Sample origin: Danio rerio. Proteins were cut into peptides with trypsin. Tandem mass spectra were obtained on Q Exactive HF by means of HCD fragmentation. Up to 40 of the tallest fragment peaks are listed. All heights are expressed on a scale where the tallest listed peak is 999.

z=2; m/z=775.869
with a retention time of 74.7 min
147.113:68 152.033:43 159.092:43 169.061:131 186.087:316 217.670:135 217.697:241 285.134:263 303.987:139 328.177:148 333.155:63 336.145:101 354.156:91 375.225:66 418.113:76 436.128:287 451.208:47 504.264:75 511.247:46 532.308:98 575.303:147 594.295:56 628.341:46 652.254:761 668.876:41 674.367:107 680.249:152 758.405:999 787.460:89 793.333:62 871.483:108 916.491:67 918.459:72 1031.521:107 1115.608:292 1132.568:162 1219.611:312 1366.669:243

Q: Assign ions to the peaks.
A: [(147.113, "y1"), (532.308, "y5"), (758.405, "y7"), (871.483, "y8"), (1115.608, "y10"), (285.134, "b2"), (436.128, "b3"), (680.249, "b5"), (793.333, "b6"), (418.113, "b3-H2O"), (652.254, "a5"), (511.247, "int. PENGI")]

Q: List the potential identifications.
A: HFC(triox)PFLPENGITK
Probability: 90%

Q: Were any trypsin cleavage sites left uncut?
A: No missed cleavages.

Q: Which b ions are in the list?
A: b2, b3, b5 and b6.